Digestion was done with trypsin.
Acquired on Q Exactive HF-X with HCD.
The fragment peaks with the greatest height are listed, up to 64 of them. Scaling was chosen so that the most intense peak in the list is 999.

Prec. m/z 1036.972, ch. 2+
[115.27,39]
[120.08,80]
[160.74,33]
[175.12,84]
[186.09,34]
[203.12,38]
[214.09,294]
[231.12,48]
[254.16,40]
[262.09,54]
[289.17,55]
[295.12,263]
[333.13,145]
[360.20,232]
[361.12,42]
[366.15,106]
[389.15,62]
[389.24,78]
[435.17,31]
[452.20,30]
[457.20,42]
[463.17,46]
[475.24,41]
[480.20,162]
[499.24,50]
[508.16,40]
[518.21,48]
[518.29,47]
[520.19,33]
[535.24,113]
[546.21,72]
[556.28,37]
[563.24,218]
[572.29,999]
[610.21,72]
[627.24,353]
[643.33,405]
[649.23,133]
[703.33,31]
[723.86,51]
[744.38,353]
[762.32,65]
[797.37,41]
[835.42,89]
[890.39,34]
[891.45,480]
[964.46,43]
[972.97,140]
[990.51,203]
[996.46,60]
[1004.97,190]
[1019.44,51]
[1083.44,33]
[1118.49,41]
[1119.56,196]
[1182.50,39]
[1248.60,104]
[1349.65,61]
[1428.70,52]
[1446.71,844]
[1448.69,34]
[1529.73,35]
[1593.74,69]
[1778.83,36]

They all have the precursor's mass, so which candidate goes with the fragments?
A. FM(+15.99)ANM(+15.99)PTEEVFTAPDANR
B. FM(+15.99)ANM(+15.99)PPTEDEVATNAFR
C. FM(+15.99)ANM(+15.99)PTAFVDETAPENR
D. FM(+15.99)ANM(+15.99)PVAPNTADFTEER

Answer: A

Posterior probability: 99%
Annotation: {"Imm-F": 120.08, "y1": 175.12, "int(AN)": 186.09, "b2-CH4SO": 231.12, "int(NM(+15.99))": 262.09, "y2": 289.17, "b2": 295.12, "int(M(+15.99)AN)": 333.13, "y3": 360.20, "b3": 366.15, "a4": 452.20, "int(PTEE)": 457.20, "b4-NH3": 463.17, "y4": 475.24, "b4": 480.20, "b5-CH4SO": 563.24, "y5": 572.29, "b5-NH3": 610.21, "b5": 627.24, "y6": 643.33, "y13^2+": 723.86, "y7": 744.38, "y14^2+": 797.37, "y8": 891.45, "y9": 990.51, "prec-CH4SO^2+": 1004.97, "b10-CH4SO": 1118.49, "y10": 1119.56, "b10": 1182.50, "y11": 1248.60, "y12": 1349.65, "y13-H2O": 1428.70, "y13": 1446.71, "y14": 1593.74, "y16": 1778.83}